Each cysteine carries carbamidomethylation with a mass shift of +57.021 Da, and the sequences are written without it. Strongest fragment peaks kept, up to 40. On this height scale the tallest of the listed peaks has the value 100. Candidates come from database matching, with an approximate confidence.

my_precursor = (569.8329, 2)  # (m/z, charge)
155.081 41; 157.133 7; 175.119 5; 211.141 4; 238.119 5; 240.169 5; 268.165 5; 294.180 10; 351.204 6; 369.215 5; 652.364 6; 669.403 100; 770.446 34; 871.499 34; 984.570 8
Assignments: y1+ 175.119; y7+ 669.403; y8+ 770.446; y9+ 871.499; y10+ 984.570; b2+ 155.081; b3+ 268.165; b4+ 369.215; b4-H2O+ 351.204; a3+ 240.169
Possible sequences: {"GPLTTPIGGGIR": 0.90}
Elemental formula: C50H87N15O15
Error: +0.6 ppm
Share of listed intensity explained: 88%

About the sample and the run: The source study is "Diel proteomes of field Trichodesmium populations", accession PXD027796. Recorded for this sample: organism: Trichodesmium; material: colonies of mixed morphology; setting: open ocean surface, subtropical Atlantic; extract: SDS protein extract, tryptic digest. The protease used was trypsin. Which instrument? Q Exactive HF.